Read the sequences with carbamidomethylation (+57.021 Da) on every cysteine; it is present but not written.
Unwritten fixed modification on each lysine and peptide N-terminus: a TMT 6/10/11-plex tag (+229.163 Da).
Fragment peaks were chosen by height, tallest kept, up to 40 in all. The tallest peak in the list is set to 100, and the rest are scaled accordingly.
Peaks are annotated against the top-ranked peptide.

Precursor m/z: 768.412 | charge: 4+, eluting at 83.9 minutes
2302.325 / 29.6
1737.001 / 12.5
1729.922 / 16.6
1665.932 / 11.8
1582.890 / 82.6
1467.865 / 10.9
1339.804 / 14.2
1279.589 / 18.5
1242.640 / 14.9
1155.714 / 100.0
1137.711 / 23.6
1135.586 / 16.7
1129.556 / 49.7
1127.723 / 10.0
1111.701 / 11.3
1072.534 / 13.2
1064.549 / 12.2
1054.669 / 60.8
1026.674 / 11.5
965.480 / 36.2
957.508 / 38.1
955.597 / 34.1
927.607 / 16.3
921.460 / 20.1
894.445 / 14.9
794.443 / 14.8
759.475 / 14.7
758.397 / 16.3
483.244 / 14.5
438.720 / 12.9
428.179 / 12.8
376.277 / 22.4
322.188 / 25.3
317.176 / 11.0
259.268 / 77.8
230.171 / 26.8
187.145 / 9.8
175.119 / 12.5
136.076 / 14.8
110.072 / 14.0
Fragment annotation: 136.076: imm Y; 175.119: y1; 230.171: whole tag; 428.179: internal PSQD; 759.475: b3; 794.443: y6; 927.607: a5; 955.597: b5; 957.508: y7; 1026.674: a6; 1054.669: b6; 1072.534: y8; 1127.723: a7; 1129.556: y9; 1137.711: b7-18; 1155.714: b7; 1242.640: y10; 1339.804: b9; 1467.865: b10; 1582.890: b11; 1665.932: b12-64; 1729.922: b12
Best match: DGKPVVTPSQDM[Oxidation]VLGN[Deamidated]YYLTLER
P(correct): 0.99
PTMs: oxidation on M12 and deamidation on N16; Molecular formula: C131[13C]8H222N30[15N]2O43S; Theoretical neutral mass: 3069.6098 Da; Intensity explained: 62%; Cleavages seen: 14 of 22; Organism: Bacillus subtilis; Measured neutral mass: 3069.619 Da

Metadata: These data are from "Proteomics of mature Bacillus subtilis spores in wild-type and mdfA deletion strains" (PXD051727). Sample from Bacillus subtilis PY79. Protein digestion was performed with trypsin. What were the spectra measured on? Orbitrap Fusion.